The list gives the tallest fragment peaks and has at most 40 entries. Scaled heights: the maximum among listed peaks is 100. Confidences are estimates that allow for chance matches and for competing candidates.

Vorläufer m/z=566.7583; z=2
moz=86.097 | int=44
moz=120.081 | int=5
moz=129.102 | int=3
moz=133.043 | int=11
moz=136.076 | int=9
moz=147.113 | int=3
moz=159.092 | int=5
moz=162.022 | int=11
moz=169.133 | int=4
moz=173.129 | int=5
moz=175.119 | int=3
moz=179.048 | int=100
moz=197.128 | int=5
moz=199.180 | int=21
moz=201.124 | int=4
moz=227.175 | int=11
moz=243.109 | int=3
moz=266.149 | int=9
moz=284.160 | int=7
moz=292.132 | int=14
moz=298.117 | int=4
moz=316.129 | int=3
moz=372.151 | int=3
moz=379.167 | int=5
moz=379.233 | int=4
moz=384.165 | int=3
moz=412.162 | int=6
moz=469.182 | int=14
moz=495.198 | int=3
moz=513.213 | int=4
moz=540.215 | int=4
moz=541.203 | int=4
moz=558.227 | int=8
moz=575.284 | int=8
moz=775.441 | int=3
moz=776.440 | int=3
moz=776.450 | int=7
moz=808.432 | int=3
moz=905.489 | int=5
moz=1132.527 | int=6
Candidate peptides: {"EWNGAPVSIC(+57.02)": "secure"}
PTMs: carbamidomethylation on C10
Elemental formula: C49H73N13O16S
Calculated monoisotopic mass: 1131.5019 Da
Mass error: +0.1 ppm
Bond coverage: 5 of 9
Precursor neutral mass: 1131.502 Da
Identified fragments: 179.05 (y1); 292.13 (y2); 379.17 (y3); 575.28 (y5); 316.13 (b2); 558.23 (b5); 298.12 (b2-H2O); 412.16 (b3-H2O); 469.18 (b4-H2O); 540.22 (b5-H2O); 541.20 (b5-NH3); 169.13 (PV-CO internal); 173.13 (SI-CO internal); 197.13 (PV internal); 201.12 (SI internal); 243.11 (NGA internal); 266.15 (PVS-H2O internal); 284.16 (PVS internal); 86.10 (Imm-L/I); 133.04 (Imm-C(cam)); 159.09 (Imm-W)

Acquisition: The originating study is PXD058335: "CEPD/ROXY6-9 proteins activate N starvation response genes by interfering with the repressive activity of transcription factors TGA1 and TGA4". Source species: Arabidopsis thaliana. The sample: strain: Col-0; material: root; treatment: biotin 150 µM, 1 h; extract: streptavidin pull-down of biotinylated proteins. Digestion protease: trypsin. The measurements were made on Q Exactive HF. Where isotope peaks gave a fragment's charge, it was converted to its singly charged m/z.